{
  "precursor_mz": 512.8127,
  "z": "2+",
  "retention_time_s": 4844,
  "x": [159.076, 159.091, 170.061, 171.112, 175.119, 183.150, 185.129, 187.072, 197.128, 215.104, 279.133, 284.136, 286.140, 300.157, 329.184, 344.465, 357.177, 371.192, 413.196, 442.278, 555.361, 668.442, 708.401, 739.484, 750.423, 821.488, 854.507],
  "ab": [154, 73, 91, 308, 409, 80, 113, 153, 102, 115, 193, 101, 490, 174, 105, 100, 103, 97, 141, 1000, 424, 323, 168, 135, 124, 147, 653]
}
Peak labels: 175.119 y1, 442.278 y4, 555.361 y5, 668.442 y6, 739.484 y7, 854.507 y8, 171.112 b2, 286.140 b3, 357.177 b4, 329.184 a4, 159.076 int(DA-CO), 185.129 int(AL), 187.072 int(DA), 215.104 int(VD), 300.157 int(DAL)
Best hit: AVDALIPIGR
Chance of being right: 99%
Other contenders: none
PTMs: none | Error: +3.1 ppm | Bonds covered: 6 of 9 | Order not fixed by the main ion series: A1-V2, P7-G9

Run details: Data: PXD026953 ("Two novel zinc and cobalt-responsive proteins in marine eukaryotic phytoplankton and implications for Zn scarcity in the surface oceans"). Sample conditions: organism: Thalassiosira pseudonana; strain: CCMP1335; material: whole cells; treatment: cobalt added (no zinc); time: log phase; medium: EDTA-buffered trace metal seawater medium. The protease used was trypsin. Data were collected on Q Exactive.